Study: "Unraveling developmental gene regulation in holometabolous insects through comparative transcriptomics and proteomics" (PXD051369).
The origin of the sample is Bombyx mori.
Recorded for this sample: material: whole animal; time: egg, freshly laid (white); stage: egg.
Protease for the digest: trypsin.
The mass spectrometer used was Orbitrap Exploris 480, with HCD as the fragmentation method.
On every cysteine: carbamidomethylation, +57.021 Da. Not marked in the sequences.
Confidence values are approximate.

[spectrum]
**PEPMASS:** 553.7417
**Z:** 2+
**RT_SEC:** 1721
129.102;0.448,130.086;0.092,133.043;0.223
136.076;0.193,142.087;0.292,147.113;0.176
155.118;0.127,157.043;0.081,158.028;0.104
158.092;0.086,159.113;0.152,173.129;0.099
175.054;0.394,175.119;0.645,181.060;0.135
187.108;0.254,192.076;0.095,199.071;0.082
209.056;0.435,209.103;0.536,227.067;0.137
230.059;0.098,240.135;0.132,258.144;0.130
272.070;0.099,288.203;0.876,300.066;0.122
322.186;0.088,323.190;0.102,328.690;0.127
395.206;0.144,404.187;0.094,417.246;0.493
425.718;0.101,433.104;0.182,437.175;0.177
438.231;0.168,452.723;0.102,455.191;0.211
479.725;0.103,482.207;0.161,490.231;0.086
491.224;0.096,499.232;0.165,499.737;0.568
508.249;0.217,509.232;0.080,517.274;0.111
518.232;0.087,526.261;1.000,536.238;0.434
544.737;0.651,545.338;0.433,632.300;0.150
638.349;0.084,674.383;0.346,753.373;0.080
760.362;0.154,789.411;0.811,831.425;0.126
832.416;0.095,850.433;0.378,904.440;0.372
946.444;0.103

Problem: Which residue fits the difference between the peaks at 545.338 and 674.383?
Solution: The residue mass of glutamate (E) is 129.043, which matches the gap of 129.045.

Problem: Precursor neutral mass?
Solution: The expression (m/z − 1.00728) × 2 evaluates to 1105.469 Da.

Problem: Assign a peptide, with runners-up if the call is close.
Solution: (ac)-CDDEKELR, 0.90

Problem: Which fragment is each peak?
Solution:
  133.043 immonium C(cam)
  158.092 y1-NH3+
  175.054 a1+
  175.119 y1+
  288.203 y2+
  300.066 b2-H2O+
  328.690 y5-H2O++
  395.206 y6++
  417.246 y3+
  433.104 b3+
  452.723 y7++
  544.737 p-H2O++
  545.338 y4+
  674.383 y5+
  789.411 y6+
  904.440 y7+

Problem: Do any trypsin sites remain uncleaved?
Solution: Uncut after K5; total 1.

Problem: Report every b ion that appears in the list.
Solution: b3.

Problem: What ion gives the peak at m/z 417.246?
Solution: The identity of the m/z 417.246 peak is y3+: the last 3 residues (ELR), charge 1+.